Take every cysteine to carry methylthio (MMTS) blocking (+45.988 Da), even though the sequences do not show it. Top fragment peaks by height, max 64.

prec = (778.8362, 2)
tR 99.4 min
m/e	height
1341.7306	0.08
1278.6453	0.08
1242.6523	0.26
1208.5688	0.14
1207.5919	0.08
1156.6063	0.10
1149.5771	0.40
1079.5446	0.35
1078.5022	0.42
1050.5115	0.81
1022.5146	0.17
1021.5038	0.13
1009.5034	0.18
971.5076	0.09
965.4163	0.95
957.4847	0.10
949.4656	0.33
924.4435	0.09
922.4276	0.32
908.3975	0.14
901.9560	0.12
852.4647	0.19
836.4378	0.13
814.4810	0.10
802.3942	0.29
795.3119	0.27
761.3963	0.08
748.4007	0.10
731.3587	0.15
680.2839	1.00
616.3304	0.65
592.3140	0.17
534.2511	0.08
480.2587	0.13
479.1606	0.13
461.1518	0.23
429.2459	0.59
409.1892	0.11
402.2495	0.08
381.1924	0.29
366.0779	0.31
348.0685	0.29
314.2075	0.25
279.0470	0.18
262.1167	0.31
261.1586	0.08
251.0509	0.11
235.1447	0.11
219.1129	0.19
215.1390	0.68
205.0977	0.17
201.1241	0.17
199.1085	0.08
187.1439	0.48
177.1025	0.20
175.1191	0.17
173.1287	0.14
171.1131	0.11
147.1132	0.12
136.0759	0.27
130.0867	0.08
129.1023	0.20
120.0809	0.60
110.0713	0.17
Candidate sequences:
  CESLLGLDPATCSR (0.99)
Chemical formula: C61H105N17O22S4
Calculated mass: 1555.6503 Da
Error: +4.9 ppm
Matched intensity: 29%
Bond coverage: 8 of 13
Protein: Fam91a1 protein (Fam91a1, B2RYP3)
Taxon: Rattus norvegicus
Residues whose order the peaks leave open: C1-E2, P9-S13
Labelled peaks:
  175.1191 y1
  251.0509 a2
  279.0470 b2
  314.2075 SLL internal
  348.0685 b3-H2O
  366.0779 b3
  461.1518 b4-H2O
  479.1606 b4
  680.2839 y6
  795.3119 y7
  908.3975 y8
  965.4163 y9
  1078.5022 y10

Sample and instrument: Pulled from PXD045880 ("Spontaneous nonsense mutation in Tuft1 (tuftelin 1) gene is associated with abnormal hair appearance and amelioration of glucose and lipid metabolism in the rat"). This one is from Rattus norvegicus. The sample: strain: BXH6 recombinant inbred; material: liver; genotype: wild type. The sample was digested using trypsin. The peptide ions were fragmented by HCD; the mass spectrometer was Orbitrap Exploris 480.